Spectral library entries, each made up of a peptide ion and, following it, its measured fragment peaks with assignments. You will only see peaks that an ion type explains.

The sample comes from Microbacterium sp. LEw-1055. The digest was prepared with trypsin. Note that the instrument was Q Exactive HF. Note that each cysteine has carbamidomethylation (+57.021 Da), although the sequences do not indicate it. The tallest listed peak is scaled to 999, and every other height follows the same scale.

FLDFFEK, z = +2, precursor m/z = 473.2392
84.081|42 imm K-NH3
86.097|266 imm L/I
120.081|999 imm F
129.103|41 y1-H2O
147.113|41 y1
233.165|197 a2
235.108|27 int(DF-CO)
258.146|28 y2-H2O
263.103|101 int(DF)
276.157|34 y2
277.120|29 int(FE)
410.171|34 int(DFF)
423.225|41 y3
685.316|26 y5
Chance of being right: 0.99